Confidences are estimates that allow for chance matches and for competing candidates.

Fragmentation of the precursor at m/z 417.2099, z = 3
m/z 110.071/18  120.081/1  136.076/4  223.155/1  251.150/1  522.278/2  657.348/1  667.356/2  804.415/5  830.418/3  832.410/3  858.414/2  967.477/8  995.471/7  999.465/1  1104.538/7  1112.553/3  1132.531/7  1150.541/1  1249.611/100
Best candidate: HLDRYFYHV (prob. 99%)
Mods: none
Elemental formula: C60H80N16O14
Calculated monoisotopic mass: 1248.6040 Da
Source protein: Teashirt homolog 3 (TSHZ3, Q63HK5)
Location: 776-784
Neutral mass: 1248.608 Da
Order not fixed by the main ion series: D3-R4, Y5-F6
Peaks accounted for: Imm-H (110.071) | Imm-F (120.081) | Imm-Y (136.076) | a2 (223.155) | b2 (251.150) | b4 (522.278) | a6 (804.415) | b6 (832.410) | a7 (967.477) | b7 (995.471) | y7 (999.465) | a8 (1104.538) | y8 (1112.553) | b8 (1132.531) | precursor (1249.611)

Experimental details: The biological source of the sample is Homo sapiens. Conditions of this sample: run type: fraction series; strain: SK-N-MC expressing HLA-A*02:01; material: cells; health: Ewing sarcoma; treatment: untreated; extract: HLA class I peptides (bb7.2 immunoprecipitation); fraction: 1. The peptides were analyzed without enzymatic digestion. Run on Orbitrap Fusion.